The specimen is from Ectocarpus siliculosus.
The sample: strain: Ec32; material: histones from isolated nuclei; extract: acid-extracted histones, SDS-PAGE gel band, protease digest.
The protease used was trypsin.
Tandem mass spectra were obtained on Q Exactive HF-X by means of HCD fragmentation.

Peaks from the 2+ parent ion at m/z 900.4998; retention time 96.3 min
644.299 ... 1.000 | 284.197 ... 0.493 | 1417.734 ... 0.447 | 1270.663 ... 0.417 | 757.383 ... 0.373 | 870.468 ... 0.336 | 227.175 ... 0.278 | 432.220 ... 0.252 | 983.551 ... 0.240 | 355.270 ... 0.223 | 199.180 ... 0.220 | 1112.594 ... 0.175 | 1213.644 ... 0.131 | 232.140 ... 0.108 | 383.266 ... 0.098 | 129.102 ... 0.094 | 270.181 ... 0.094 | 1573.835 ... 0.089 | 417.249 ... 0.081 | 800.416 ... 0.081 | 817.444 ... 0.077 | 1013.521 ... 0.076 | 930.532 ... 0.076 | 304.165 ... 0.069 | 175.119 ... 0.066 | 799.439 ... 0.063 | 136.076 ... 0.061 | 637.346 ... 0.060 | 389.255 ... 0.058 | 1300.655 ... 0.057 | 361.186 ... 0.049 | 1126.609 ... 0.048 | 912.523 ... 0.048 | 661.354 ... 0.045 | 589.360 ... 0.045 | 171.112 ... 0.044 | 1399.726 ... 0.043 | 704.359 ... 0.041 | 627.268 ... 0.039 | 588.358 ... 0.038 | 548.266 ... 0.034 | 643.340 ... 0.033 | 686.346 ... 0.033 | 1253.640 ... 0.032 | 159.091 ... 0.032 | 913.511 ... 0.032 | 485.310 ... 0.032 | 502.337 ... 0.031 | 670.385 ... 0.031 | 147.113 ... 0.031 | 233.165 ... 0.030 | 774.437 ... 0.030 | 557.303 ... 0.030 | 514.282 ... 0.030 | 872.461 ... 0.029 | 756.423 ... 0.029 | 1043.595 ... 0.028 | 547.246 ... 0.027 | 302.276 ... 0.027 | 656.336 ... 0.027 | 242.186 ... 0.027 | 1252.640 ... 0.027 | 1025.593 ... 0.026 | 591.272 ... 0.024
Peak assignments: 175.12 -> y1 | 232.14 -> y2 | 361.19 -> y3 | 432.22 -> y4 | 547.25 -> y5 | 644.30 -> y6 | 757.38 -> y7 | 870.47 -> y8 | 983.55 -> y9 | 1112.59 -> y10 | 1213.64 -> y11 | 1270.66 -> y12 | 1417.73 -> y13 | 1573.84 -> y15 | 227.18 -> b2 | 284.20 -> b3 | 383.27 -> b4 | 817.44 -> b8 | 930.53 -> b9 | 627.27 -> y6-NH3 | 1253.64 -> y12-NH3 | 1399.73 -> y13-H2O | 799.44 -> b8-H2O | 912.52 -> b9-H2O | 1025.59 -> b10-H2O | 199.18 -> a2 | 355.27 -> a4 | 171.11 -> int(LG) | 270.18 -> int(LGV) | 304.17 -> int(GVF) | 417.25 -> int(LGVF)
Suggested sequence: ILGVFGTELLIPDAEGR
Estimated confidence: 99%
Error: +1.2 ppm
Share of listed intensity explained: 81%
Taxon: Ectocarpus siliculosus
Stretches of unproven order: none